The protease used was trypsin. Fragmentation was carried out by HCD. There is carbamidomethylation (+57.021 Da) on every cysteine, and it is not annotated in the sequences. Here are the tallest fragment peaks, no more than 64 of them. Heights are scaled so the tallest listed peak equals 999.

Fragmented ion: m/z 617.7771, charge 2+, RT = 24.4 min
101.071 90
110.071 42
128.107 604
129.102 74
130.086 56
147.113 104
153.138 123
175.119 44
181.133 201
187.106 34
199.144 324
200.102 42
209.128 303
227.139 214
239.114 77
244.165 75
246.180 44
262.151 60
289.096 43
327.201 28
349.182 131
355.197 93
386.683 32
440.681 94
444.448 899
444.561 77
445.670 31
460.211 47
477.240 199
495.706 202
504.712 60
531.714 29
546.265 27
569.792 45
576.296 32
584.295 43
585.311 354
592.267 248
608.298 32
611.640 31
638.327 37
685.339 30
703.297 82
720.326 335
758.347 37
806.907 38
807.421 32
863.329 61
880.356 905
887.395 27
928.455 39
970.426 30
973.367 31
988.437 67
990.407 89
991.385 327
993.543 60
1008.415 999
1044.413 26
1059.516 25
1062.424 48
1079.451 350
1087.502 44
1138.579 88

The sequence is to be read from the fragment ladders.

Converting the precursor at m/z 617.7771 (2+) to neutral mass gives 1233.540 Da.

y ions, from the C-terminus, starting at water plus a proton (19.018):
y1 175.119: +156.101 = R
y2 262.151: +87.032 = S
y3 349.182: +87.031 = S
y4 477.240: +128.058 = Q
y5 592.267: +115.027 = D
y6 720.326: +128.059 = Q
y7 880.356: +160.030 = C(+57.02)
y8 1008.415: +128.059 = Q
y9 1079.451: +71.036 = A
From the final y ion to the whole peptide (MH+): 155.10 = L/I with the terminal +42.01

b ions in order from the N-terminus, measured from a proton (1.007):
b ion 227.139: +226.132 = a gap of unknown composition
b ion 355.197: +128.058 = Q

Record: peptide (+42.01)-LAQCQDQSSR, matched; mass 1233.541 Da, calculated. Caveat: nothing in these steps tells L from I.

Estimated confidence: 0.99
Assignments: 175.119 -> y1, 262.151 -> y2, 349.182 -> y3, 477.240 -> y4, 592.267 -> y5, 720.326 -> y6, 880.356 -> y7, 440.681 -> y7²⁺, 1008.415 -> y8, 504.712 -> y8²⁺, 1079.451 -> y9, 227.139 -> b2, 355.197 -> b3, 460.211 -> y4-NH3, 703.297 -> y6-NH3, 863.329 -> y7-NH3, 990.407 -> y8-H2O, 991.385 -> y8-NH3, 495.706 -> y8-H2O²⁺, 1062.424 -> y9-NH3, 531.714 -> y9-NH3²⁺, 209.128 -> b2-H2O, 128.107 -> a1, 199.144 -> a2, 327.201 -> a3, 200.102 -> internal-AQ, 289.096 -> internal-QC, 101.071 -> immonium Q